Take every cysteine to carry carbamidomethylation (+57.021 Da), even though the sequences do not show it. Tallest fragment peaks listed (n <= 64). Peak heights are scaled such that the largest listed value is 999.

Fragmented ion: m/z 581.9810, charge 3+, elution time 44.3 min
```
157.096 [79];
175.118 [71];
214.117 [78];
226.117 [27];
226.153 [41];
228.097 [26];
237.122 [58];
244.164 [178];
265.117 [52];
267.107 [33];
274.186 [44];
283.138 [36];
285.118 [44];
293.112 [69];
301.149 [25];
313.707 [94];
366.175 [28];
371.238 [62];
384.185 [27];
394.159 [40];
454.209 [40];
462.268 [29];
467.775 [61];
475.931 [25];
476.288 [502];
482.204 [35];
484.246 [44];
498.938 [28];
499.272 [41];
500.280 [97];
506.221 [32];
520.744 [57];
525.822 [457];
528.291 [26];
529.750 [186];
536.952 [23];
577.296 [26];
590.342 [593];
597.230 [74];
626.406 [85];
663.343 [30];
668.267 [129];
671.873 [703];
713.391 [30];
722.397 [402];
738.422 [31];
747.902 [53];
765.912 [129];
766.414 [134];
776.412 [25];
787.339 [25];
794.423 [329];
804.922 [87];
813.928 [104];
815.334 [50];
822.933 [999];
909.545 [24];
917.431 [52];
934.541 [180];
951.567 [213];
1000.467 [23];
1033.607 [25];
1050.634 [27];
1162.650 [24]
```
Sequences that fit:
1) VGGSTYQ[+0.9840]VPVEVRPVR | firm
Molecular formula: C77H126N22O24
Calculated monoisotopic mass: 1742.9315 Da
Precursor mass error: -5.9 ppm
Explained intensity: 78%
Bond coverage: 12 of 15
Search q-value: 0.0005
Marked peaks: 822.93 [y15(2+)], 671.87 [y11(2+)], 590.34 [y10(2+)], 476.29 [y8(2+)], 525.82 [y9(2+)], 722.40 [y12(2+)], 794.42 [y14(2+)], 951.57 [y8], 934.54 [y8-NH3], 766.41 [y13(2+) M+1], 765.91 [y13(2+)], 813.93 [y15-H2O(2+)], 313.71 [y5(2+)], 626.41 [y5], 157.10 [b2], 214.12 [b3], 175.12 [y1], 293.11 [int. YQ[+0.9840]], 371.24 [y3], 467.78 [y8-NH3(2+)], 237.12 [int. TY-CO], 265.12 [int. TY], 274.19 [y2], 394.16 [int. TYQ[+0.9840]], 283.14 [b4-H2O], 738.42 [y6-NH3], 713.39 [y12-H2O(2+)], 384.19 [b5-H2O], 1050.63 [y9], 1033.61 [y9-NH3], 301.15 [b4], 776.41 [b15-H2O(2+)], 1162.65 [y10-NH3]

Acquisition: Digestion was done with trypsin. Mass spectrometer Orbitrap Fusion Lumos, fragmentation HCD.